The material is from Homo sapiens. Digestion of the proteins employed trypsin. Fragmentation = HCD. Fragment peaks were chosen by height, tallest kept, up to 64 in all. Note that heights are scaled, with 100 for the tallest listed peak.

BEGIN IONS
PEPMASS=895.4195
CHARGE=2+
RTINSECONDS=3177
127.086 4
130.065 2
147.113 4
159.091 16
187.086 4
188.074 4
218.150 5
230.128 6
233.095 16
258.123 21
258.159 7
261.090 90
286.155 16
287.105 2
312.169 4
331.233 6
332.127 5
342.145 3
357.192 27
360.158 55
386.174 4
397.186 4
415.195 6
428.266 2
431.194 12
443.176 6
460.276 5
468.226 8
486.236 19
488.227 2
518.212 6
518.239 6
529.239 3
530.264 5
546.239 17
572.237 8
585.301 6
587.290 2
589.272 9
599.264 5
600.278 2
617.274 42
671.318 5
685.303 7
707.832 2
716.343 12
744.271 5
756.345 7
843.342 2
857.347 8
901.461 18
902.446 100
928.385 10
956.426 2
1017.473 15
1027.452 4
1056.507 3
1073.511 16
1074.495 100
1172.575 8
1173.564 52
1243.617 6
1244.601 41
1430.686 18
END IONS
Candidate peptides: {"MEVWAVGDPSEEQ(+0.98)LAK": "99%"}
Mods: deamidation on Q13
Elemental formula: C78H120N18O28S
Calculated mass: 1788.8240 Da
Protein: MTOR-associated protein MEAK7 (MEAK7, Q6P9B6)
Location: 406-421
Measured neutral mass: 1788.824 Da
Order taken from the database: M1-E2, P9-E12
Labelled peaks: 902.446 = y8 | 1074.495 = y10 | 261.090 = b2 | 360.158 = b3 | 1173.564 = y11 | 617.274 = b5 | 1244.601 = y12 | 357.192 = internal-VWA | 258.123 = internal-WA | 486.236 = internal-EVWA | 1430.686 = y13 | 546.239 = b4 | 159.091 = imm. W | 286.155 = internal-VW | 233.095 = a2 | 1017.473 = y9 | 716.343 = b6 | 258.159 = internal-VW-28 | 685.303 = internal-PSEEQ(+0.98)L | 518.239 = a4 | 230.128 = internal-WA-28 | 443.176 = internal-PSEE | 415.195 = internal-EVW | 331.233 = y3 | 218.150 = y2 | 599.264 = b5-18 | 460.276 = y4 | 147.113 = y1 | 397.186 = internal-EVW-18 | 529.239 = y10-17^2 | 342.145 = b3-18 | 587.290 = y11^2